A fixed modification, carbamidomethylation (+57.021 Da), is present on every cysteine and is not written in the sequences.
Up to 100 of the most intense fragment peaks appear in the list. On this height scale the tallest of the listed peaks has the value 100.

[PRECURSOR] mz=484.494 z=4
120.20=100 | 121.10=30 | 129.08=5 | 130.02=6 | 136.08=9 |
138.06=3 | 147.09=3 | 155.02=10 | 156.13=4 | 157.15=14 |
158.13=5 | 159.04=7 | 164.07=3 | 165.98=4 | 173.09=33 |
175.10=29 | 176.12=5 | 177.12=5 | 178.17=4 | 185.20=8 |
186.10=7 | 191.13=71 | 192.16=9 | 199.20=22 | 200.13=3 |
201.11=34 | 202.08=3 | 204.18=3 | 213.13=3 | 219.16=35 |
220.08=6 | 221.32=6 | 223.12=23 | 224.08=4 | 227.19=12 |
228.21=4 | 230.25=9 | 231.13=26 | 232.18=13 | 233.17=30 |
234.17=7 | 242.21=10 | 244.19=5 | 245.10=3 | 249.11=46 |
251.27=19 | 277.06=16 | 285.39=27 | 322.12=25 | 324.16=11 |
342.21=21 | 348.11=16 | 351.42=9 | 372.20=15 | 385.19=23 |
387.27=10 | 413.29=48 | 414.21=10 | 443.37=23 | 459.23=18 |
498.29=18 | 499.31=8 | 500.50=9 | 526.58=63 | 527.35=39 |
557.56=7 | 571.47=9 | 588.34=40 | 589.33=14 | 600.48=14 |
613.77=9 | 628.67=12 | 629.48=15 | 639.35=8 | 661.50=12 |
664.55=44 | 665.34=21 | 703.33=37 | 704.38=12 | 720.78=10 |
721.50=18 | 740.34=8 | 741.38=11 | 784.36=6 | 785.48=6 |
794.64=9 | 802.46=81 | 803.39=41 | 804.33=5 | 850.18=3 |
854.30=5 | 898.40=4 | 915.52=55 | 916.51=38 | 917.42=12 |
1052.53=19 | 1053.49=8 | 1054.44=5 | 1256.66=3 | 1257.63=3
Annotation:
175.10: y1 +R
322.12: y2 +F
459.23: y3 +H
230.25: y3²⁺
588.34: y4 +E
703.33: y5 +D
802.46: y6 +V
915.52: y7 +I
1052.53: y8 +H
526.58: y8²⁺
600.48: y9²⁺ +F
1256.66: y10 +G
664.55: y11²⁺ +A
443.37: y11³⁺
720.78: y12²⁺ +L
794.64: y13²⁺ +F
219.16: b2 +FA
348.11: b3 +E
157.15: y1-H2O
784.36: y6-H2O
898.40: y7-NH3
201.11: b2-H2O
191.13: a2
120.20: imm F
589.33: y4 iso1
704.38: y5 iso1
803.39: y6 iso1
916.51: y7 iso1
1053.49: y8 iso1
1257.63: y10 iso1
Best candidate: FAEFLAGFHIVDEHFR [firm, 99%]
Modifications: none
Share of listed intensity explained: 51%
From protein: Glucose-6-phosphate isomerase (pgi, A0R3N9)
Position in protein: 288-303

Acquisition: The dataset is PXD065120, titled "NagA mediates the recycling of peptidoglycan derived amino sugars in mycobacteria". Sample species: Mycolicibacterium smegmatis. The sample: material: whole cells; medium: Middlebrook 7H9; time: mid-exponential phase (OD600 0.8); genotype: nagA deletion mutant. Enzymatic digestion was performed using trypsin. MS/MS acquired on Orbitrap Fusion. Fragment masses are of low resolution, good to about 0.5 m/z.